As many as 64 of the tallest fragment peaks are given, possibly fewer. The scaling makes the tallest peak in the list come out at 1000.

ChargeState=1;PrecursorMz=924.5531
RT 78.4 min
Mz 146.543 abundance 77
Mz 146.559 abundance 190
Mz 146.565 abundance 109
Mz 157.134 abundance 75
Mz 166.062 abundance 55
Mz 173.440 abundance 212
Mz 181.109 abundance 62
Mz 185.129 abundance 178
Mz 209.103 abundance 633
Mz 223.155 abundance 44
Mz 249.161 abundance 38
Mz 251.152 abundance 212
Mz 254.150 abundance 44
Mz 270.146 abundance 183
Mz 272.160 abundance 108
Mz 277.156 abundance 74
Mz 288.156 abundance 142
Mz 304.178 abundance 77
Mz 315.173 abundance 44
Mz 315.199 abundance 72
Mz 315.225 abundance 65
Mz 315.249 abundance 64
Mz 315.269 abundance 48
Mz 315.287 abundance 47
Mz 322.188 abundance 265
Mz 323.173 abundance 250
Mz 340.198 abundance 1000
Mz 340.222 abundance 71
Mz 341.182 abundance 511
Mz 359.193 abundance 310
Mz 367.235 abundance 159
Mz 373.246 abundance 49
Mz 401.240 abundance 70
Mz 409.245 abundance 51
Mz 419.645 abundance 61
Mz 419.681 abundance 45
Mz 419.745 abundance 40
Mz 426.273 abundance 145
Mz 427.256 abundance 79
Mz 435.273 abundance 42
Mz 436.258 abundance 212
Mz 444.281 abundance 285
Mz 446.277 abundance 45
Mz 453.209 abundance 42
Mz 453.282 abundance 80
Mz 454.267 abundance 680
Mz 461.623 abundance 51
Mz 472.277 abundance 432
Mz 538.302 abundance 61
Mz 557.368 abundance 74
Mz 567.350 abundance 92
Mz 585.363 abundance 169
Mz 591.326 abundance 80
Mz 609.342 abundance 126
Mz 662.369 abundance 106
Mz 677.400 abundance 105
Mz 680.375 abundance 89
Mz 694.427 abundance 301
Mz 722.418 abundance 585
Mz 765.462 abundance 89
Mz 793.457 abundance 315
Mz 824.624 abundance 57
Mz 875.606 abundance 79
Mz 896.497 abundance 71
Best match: ALSSLIHAL (prob. 0.99)
Modifications: none; Intensity explained: 68%; Backbone bonds with an ion: 7 of 8; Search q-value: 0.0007; Source protein: X-ray repair cross-complementing protein 5 (XRCC5, P13010); Protein positions: 376-384; Neutral mass: 923.546 Da; Residues whose order the peaks leave open: A1-L2
Fragment ions:
  340.198 y(3)
  453.282 y(4)
  185.129 b(2)
  272.160 b(3)
  359.193 b(4)
  472.277 b(5)
  585.363 b(6)
  722.418 b(7)
  793.457 b(8)
  322.188 y(3)-H2O
  435.273 y(4)-H2O
  341.182 b(4)-H2O
  454.267 b(5)-H2O
  567.350 b(6)-H2O
  157.134 a(2)
  444.281 a(5)
  557.368 a(6)
  694.427 a(7)
  765.462 a(8)
  181.109 int(HA-CO)
  209.103 int(HA)
  223.155 int(IH-CO)
  251.152 int(IH)
  270.146 int(LSS-H2O)
  288.156 int(LSS)
  401.240 int(LSSL)

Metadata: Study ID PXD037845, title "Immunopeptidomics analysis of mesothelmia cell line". Biological source: Homo sapiens. No protease was added before measurement. The instrument was Orbitrap Fusion.